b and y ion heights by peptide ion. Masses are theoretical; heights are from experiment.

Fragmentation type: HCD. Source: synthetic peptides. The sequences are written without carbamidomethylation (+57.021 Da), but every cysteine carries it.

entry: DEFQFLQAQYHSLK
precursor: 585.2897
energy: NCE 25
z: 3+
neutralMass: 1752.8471
x: [147.113, 245.077, 260.197, 347.229, 392.145, 423.727, 484.288, 487.756, 520.204, 544.298, 617.833, 647.351, 667.272, 681.862, 755.396, 775.410, 780.356, 819.917, 846.447, 974.505, 1087.589, 1234.658]
intensity: [30, 709, 10, 60, 90, 60, 50, 100, 60, 220, 639, 70, 40, 380, 999, 70, 10, 10, 170, 110, 60, 60]
ion: ["y1", "b2", "y2", "y3", "b3", "y7(2+)", "y4", "y8(2+)", "b4", "y9(2+)", "y10(2+)", "y5", "b5", "y11(2+)", "y12(2+)", "y6", "b6", "y13(2+)", "y7", "y8", "y9", "y10"]

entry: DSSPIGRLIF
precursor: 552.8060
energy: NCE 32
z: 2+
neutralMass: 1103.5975
x: [166.086, 203.066, 279.170, 290.098, 357.182, 408.261, 413.725, 451.777, 548.355, 605.377, 713.358, 718.461, 815.514, 826.442, 902.546, 939.526]
intensity: [280, 90, 40, 20, 20, 869, 30, 50, 30, 699, 90, 410, 999, 240, 140, 170]
ion: ["y1", "b2", "y2", "b3", "b7(2+)", "y7(2+)", "b8(2+)", "y8(2+)", "y4", "y5", "b7", "y6", "y7", "b8", "y8", "b9"]

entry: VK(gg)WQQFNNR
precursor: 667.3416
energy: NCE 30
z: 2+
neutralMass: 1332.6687
x: [175.119, 289.162, 342.214, 403.205, 528.293, 550.273, 617.807, 656.351, 678.332, 784.410, 806.390, 992.470, 1234.608]
intensity: [30, 30, 120, 70, 70, 130, 160, 30, 170, 20, 330, 999, 20]
ion: ["y1", "y2", "b2", "y3", "b3", "y4", "y8(2+)", "b4", "y5", "b5", "y6", "y7", "y8"]

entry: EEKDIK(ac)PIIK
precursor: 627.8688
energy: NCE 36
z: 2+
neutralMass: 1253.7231
x: [147.113, 259.092, 260.197, 373.281, 387.187, 393.206, 470.334, 498.826, 502.214, 563.348, 615.298, 640.439, 753.523, 785.404, 868.550, 995.541, 996.645]
intensity: [410, 40, 440, 50, 20, 20, 999, 170, 100, 10, 60, 360, 220, 110, 450, 30, 90]
ion: ["y1", "b2", "y2", "y3", "b3", "b6(2+)", "y4", "y8(2+)", "b4", "y9(2+)", "b5", "y5", "y6", "b6", "y7", "b8", "y8"]

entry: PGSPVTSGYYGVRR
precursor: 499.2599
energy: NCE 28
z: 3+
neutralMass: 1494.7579
x: [155.081, 175.119, 242.114, 435.733, 479.249, 529.773, 579.307, 627.833, 671.349, 699.860]
intensity: [240, 40, 280, 20, 70, 300, 170, 999, 420, 879]
ion: ["b2", "y1", "b3", "y7(2+)", "y8(2+)", "y9(2+)", "y10(2+)", "y11(2+)", "y12(2+)", "y13(2+)"]